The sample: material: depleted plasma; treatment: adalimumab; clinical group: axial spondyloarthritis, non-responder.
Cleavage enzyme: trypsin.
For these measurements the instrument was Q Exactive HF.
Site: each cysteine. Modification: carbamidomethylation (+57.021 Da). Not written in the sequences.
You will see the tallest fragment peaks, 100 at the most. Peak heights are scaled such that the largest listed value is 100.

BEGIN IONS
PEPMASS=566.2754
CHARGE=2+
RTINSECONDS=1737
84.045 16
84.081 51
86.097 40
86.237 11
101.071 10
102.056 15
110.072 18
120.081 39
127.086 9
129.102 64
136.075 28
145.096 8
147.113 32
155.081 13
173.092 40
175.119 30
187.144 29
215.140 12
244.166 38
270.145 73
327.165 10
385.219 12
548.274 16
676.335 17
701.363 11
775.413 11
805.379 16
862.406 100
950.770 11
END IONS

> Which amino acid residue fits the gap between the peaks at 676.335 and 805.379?
The step is 129.044; glutamate (E) has residue mass 129.043 and matches it.

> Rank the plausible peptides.
RLDYQEGPPG
Estimated confidence: almost certain, 99%

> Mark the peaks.
84.045 = immonium E-H2O | 86.097 = immonium L/I | 101.071 = immonium Q | 102.056 = immonium E | 136.075 = immonium Y | 155.081 = y2-H2O | 173.092 = y2 | 270.145 = y3 | 327.165 = y4 | 385.219 = b3 | 548.274 = b4 | 676.335 = b5 | 805.379 = b6 | 862.406 = b7

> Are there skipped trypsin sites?
1 left uncut: after R1.

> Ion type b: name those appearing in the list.
b3, b4, b5, b6 and b7.